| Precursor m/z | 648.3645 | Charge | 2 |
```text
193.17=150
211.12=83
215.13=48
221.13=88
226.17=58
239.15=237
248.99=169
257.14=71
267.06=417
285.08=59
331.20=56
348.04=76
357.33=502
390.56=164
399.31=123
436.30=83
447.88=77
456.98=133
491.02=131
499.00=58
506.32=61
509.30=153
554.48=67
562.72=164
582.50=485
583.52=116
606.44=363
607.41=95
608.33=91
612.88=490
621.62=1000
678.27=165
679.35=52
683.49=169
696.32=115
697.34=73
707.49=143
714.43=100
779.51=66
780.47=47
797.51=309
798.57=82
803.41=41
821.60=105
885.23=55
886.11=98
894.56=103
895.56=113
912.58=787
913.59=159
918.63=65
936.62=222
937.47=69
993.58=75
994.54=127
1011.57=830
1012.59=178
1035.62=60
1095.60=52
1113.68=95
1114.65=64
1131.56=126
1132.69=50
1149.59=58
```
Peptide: [Acetyl]-ELVDNTPKPLK
Assignment confidence: 85%
Other possibilities: none of these - 15%
PTMs: acetylation on the N-terminus
Chemical formula: C58H98N14O19
Calculated mass: 1294.7133 Da
Matched intensity: 47%
Bond coverage: 7 of 10
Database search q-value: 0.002
Species: Bacillus subtilis
Residues whose order the peaks leave open: E1-L2, P7-K8, P9-L10
Peak labels:
```text
193.17=150 [?]
211.12=83 [?]
215.13=48 [?]
221.13=88 [?]
226.17=58 [?]
239.15=237 [?]
248.99=169 [?]
257.14=71 [a2]
267.06=417 [?]
285.08=59 [b2]
331.20=56 [?]
348.04=76 [?]
357.33=502 [y3]
390.56=164 [?]
399.31=123 [y7^2]
436.30=83 [?]
447.88=77 [y8-18^2]
456.98=133 [y8^2]
491.02=131 [?]
499.00=58 [?]
506.32=61 [y9^2]
509.30=153 [?]
554.48=67 [?]
562.72=164 [?]
582.50=485 [y5]
583.52=116 [y5+i]
606.44=363 [?]
607.41=95 [?]
608.33=91 [?]
612.88=490 [?]
621.62=1000 [?]
678.27=165 [?]
679.35=52 [?]
683.49=169 [y6]
696.32=115 [b6-18]
697.34=73 [?]
707.49=143 [?]
714.43=100 [b6]
779.51=66 [y7-18]
780.47=47 [?]
797.51=309 [y7]
798.57=82 [y7+i]
803.41=41 [?]
821.60=105 [?]
885.23=55 [?]
886.11=98 [?]
894.56=103 [y8-18]
895.56=113 [y8-17]
912.58=787 [y8]
913.59=159 [y8+i]
918.63=65 [?]
936.62=222 [?]
937.47=69 [?]
993.58=75 [y9-18]
994.54=127 [y9-17]
1011.57=830 [y9]
1012.59=178 [y9+i]
1035.62=60 [?]
1095.60=52 [?]
1113.68=95 [?]
1114.65=64 [?]
1131.56=126 [b10-18]
1132.69=50 [?]
1149.59=58 [b10]
```

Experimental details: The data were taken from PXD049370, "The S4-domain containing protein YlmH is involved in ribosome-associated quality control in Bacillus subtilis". The biological source of the sample is Bacillus subtilis subsp. subtilis str. 168. The proteins underwent trypsin digestion. The measurements were made on Q Exactive Plus. Low-resolution MS/MS; allow 0.5 m/z on fragment masses.